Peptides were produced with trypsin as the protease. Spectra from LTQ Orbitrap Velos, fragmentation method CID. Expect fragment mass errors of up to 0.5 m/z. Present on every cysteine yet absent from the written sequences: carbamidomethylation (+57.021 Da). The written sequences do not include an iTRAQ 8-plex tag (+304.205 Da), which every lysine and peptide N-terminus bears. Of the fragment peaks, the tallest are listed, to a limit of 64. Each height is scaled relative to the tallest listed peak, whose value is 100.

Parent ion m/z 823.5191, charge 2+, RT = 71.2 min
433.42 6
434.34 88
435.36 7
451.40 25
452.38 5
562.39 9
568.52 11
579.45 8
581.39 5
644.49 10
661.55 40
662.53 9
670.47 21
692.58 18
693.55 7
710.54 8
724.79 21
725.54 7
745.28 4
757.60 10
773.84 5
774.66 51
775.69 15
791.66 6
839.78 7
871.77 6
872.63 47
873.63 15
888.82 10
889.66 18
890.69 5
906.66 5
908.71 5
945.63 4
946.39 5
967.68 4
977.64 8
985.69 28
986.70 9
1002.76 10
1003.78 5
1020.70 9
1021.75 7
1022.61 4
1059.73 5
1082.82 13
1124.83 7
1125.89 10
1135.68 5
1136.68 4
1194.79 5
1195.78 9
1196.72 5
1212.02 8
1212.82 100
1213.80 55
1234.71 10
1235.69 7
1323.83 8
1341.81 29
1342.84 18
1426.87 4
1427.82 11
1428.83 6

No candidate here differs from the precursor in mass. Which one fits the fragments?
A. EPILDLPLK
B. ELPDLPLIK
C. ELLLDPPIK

A. The matched b and y ions number 13 for A, 9 for B and 11 for C.

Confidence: firm
Matched peaks: y1-18 (433.42) | b1 (434.34) | b1 iso1 (435.36) | y1 (451.40) | y1 iso1 (452.38) | b3 (644.49) | y3 (661.55) | y3 iso1 (662.53) | b4 (757.60) | y4 (774.66) | y4 iso1 (775.69) | y5-18 (871.77) | b5 (872.63) | b5 iso1 (873.63) | y5 (889.66) | y5 iso1 (890.69) | b6-18 (967.68) | b6 (985.69) | b6 iso1 (986.70) | y6 (1002.76) | y6 iso1 (1003.78) | b7 (1082.82) | y8-18 (1194.79) | b8 (1195.78) | b8 iso1 (1196.72) | y8 (1212.82) | y8 iso1 (1213.80)